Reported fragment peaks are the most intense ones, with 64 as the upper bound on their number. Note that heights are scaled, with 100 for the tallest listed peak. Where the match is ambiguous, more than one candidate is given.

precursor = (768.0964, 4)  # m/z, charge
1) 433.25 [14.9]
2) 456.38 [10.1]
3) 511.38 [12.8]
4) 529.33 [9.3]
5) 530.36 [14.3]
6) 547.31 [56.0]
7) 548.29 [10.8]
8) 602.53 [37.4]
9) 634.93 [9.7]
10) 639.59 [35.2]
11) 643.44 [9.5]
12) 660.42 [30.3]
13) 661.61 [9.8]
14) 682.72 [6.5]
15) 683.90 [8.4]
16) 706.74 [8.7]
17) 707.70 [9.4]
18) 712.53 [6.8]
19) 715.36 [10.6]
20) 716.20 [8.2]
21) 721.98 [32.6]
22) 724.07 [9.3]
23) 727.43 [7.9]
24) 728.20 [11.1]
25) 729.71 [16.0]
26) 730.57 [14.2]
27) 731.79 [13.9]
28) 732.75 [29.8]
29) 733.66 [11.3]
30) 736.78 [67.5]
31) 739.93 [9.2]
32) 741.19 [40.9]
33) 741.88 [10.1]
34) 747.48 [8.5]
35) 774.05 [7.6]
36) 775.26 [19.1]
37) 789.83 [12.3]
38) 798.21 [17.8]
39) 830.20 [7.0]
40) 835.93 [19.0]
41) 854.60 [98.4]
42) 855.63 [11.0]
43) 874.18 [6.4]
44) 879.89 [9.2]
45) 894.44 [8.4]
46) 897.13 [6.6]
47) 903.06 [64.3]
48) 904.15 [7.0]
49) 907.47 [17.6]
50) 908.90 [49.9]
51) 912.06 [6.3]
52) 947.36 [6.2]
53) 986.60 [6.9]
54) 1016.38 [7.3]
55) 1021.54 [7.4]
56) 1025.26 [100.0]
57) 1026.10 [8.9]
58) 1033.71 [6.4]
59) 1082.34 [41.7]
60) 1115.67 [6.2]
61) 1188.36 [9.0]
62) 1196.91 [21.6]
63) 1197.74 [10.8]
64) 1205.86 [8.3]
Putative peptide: LNLSHSETNVC[Carbamidomethyl]AHDEPPFNC[Carbamidomethyl]SLNSGNR
Confidence: confident, 99%
Other possibilities: n/a
Monoisotopic mass: 3068.3465 Da
Explained intensity: 61%
Protein match: Inactive tyrosine-protein kinase PRAG1 (Prag1, Q571I4)
Position in protein: 823-849
Species: Mus musculus
Measured neutral mass: 3068.356 Da
Order not shown by the fragments: L1-H13, G25-R27
Annotated peaks:
1) 433.25 [14.9] y4+
2) 456.38 [10.1] none
3) 511.38 [12.8] y9++
4) 529.33 [9.3] y5-H2O+
5) 530.36 [14.3] y5-NH3+
6) 547.31 [56.0] y5+
7) 548.29 [10.8] y5+ iso1
8) 602.53 [37.4] b16+++
9) 634.93 [9.7] b17+++
10) 639.59 [35.2] none
11) 643.44 [9.5] y6-NH3+
12) 660.42 [30.3] y6+
13) 661.61 [9.8] y6+ iso1
14) 682.72 [6.5] none
15) 683.90 [8.4] b18+++
16) 706.74 [8.7] none
17) 707.70 [9.4] none
18) 712.53 [6.8] none
19) 715.36 [10.6] none
20) 716.20 [8.2] none
21) 721.98 [32.6] b19+++
22) 724.07 [9.3] none
23) 727.43 [7.9] none
24) 728.20 [11.1] none
25) 729.71 [16.0] none
26) 730.57 [14.2] none
27) 731.79 [13.9] none
28) 732.75 [29.8] b13++
29) 733.66 [11.3] none
30) 736.78 [67.5] none
31) 739.93 [9.2] none
32) 741.19 [40.9] none
33) 741.88 [10.1] none
34) 747.48 [8.5] y7+
35) 774.05 [7.6] none
36) 775.26 [19.1] b20+++
37) 789.83 [12.3] b14++
38) 798.21 [17.8] none
39) 830.20 [7.0] none
40) 835.93 [19.0] y22+++ or b22-H2O+++
41) 854.60 [98.4] b15++
42) 855.63 [11.0] none
43) 874.18 [6.4] none
44) 879.89 [9.2] none
45) 894.44 [8.4] none
46) 897.13 [6.6] none
47) 903.06 [64.3] b16++
48) 904.15 [7.0] none
49) 907.47 [17.6] y8+
50) 908.90 [49.9] b24+++
51) 912.06 [6.3] none
52) 947.36 [6.2] none
53) 986.60 [6.9] none
54) 1016.38 [7.3] none
55) 1021.54 [7.4] y9+
56) 1025.26 [100.0] b18++
57) 1026.10 [8.9] none
58) 1033.71 [6.4] none
59) 1082.34 [41.7] b19++
60) 1115.67 [6.2] none
61) 1188.36 [9.0] none
62) 1196.91 [21.6] none
63) 1197.74 [10.8] none
64) 1205.86 [8.3] b21++

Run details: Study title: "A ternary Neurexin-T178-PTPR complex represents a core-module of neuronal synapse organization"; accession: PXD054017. The study's record names Mus musculus and Rattus norvegicus. Conditions of this sample: material: brain membrane fraction; treatment: affinity purification with anti-CAC1E; method: Orbitrap Elite, CID top10. The sample was digested using trypsin. Fragmented using CID. Expect fragment mass errors of up to 0.5 m/z.